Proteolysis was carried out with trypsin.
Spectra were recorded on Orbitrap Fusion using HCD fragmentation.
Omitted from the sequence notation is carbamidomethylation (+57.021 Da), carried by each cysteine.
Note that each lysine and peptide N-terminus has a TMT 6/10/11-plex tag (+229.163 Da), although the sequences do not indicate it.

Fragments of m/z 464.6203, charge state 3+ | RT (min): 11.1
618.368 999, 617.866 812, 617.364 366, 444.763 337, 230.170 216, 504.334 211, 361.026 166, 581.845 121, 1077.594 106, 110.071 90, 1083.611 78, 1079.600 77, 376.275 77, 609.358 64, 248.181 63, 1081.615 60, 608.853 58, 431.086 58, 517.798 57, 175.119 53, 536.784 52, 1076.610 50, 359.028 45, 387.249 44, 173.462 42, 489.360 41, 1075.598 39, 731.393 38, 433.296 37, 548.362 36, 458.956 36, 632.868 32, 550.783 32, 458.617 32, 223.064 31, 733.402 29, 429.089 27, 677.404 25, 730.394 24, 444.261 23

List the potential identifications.
GKEDAGK
Confidence in the match: high, 99%

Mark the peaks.
* 444.763 = b4++
* 230.170 = intact tag
* 504.334 = y3+
* 376.275 = y1+
* 387.249 = b3++
* 433.296 = y2+
* 458.956 = precursor-H2O+++ 13C
* 458.617 = precursor-H2O+++
* 730.394 = y5-H2O+

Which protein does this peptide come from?
Protein RER1 (RER1, O15258), residues 186 to 192.